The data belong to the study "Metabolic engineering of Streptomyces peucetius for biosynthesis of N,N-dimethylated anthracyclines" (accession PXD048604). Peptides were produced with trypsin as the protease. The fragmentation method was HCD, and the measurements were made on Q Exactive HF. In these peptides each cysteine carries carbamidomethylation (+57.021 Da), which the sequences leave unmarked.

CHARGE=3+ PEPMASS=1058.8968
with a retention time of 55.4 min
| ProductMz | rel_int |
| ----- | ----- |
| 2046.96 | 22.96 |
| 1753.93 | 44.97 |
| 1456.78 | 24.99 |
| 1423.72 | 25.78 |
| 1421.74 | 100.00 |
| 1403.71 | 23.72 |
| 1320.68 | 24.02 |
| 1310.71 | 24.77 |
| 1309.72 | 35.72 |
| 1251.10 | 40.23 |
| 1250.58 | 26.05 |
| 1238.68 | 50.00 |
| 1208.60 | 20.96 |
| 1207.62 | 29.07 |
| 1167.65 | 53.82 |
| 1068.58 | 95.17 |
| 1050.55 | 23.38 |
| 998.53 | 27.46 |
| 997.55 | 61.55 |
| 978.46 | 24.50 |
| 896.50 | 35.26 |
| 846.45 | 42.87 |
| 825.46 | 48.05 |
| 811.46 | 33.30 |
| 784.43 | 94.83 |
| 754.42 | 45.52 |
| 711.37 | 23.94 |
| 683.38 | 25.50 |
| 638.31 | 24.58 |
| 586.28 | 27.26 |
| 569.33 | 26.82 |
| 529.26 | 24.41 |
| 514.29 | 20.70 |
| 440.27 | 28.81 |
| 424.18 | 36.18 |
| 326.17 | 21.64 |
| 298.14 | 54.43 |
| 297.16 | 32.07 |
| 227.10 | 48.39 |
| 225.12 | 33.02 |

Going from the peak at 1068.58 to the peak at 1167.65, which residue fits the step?
The gap equals 99.07 and corresponds to valine (V), which has a residue mass of 99.07.

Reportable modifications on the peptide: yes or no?
No, nothing to report.

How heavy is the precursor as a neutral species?
3173.669 Da. Working: subtract the proton mass 1.00728 from the m/z, then multiply by 3.

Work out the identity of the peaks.
440.27 (y4) | 754.42 (y7) | 825.46 (y8) | 896.50 (y9) | 997.55 (y10) | 1068.58 (y11) | 1167.65 (y12) | 1238.68 (y13) | 1309.72 (y14) | 1456.78 (y15) | 1753.93 (y18) | 569.33 (b5) | 683.38 (b6) | 784.43 (b7) | 1207.62 (b11) | 1320.68 (b12) | 1421.74 (b13) | 711.37 (b13(2+)) | 1403.71 (b13-18) | 227.10 (internal PE) | 298.14 (internal PEA) | 424.18 (internal PPND) | 638.31 (internal PPNDLT)

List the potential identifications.
ARDLINTPPNDLTPEAFAAVATAAGKEHGVK
Confidence: confident

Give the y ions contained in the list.
y4, y7, y8, y9, y10, y11, y12, y13, y14, y15 and y18.

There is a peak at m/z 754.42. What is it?
m/z 754.42 = y7; the last 7 residues (GKEHGVK), charge 1+.